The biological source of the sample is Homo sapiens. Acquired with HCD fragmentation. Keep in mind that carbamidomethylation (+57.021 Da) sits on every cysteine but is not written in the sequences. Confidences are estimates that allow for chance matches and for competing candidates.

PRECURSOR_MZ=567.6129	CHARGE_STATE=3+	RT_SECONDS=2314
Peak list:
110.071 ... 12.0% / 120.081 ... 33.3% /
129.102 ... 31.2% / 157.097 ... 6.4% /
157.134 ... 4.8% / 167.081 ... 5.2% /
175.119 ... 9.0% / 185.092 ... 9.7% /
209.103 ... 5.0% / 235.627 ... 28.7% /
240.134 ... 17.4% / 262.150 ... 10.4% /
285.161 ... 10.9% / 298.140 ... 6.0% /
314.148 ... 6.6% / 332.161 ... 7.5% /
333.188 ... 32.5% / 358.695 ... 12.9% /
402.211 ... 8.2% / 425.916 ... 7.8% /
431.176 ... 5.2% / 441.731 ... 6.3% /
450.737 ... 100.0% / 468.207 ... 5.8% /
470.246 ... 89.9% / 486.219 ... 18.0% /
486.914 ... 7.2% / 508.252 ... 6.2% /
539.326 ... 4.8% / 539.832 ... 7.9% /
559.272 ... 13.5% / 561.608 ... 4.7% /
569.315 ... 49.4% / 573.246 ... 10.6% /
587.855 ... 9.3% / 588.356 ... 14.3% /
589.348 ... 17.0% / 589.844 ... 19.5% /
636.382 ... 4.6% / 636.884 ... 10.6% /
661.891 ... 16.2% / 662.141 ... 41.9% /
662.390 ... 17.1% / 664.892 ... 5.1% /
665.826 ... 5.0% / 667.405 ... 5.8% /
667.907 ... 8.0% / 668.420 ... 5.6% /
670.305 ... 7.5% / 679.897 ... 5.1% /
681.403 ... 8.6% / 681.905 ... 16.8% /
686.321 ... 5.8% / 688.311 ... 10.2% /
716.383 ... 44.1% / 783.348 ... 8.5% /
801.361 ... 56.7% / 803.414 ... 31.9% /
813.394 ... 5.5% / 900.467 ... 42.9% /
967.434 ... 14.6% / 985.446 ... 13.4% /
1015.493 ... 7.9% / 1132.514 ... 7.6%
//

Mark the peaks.
175.119 (y(1) +R); 262.150 (y(2) +S); 333.188 (y(3) +A); 470.246 (y(4) +H); 235.627 (y(4)^2+); 569.315 (y(5) +V); 285.161 (y(5)^2+); 716.383 (y(6) +F); 358.695 (y(6)^2+); 803.414 (y(7) +S); 402.211 (y(7)^2+); 900.467 (y(8) +P); 450.737 (y(8)^2+); 1015.493 (y(9) +D); 508.252 (y(9)^2+); 665.826 (y(12)^2+ +DSL); 486.914 (y(13)^3+ +K); 486.219 (b(4)); 573.246 (b(5) +S); 801.361 (b(7) +LD); 985.446 (b(9) +PS); 1132.514 (b(10) +F); 441.731 (y(8)-H2O^2+); 468.207 (b(4)-H2O); 783.348 (b(7)-H2O); 967.434 (b(9)-H2O); 561.608 (precursor-H2O^3+); 157.097 (internal-PS-CO); 167.081 (internal-PS-H2O); 185.092 (internal-PS); 209.103 (internal-HA); 314.148 (internal-PSF-H2O); 332.161 (internal-PSF); 431.176 (internal-DSLD); 110.071 (imm. H); 120.081 (imm. F)

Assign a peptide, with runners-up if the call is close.
1. [+42.0106]-AEKDSLDPSFVHASR (99%)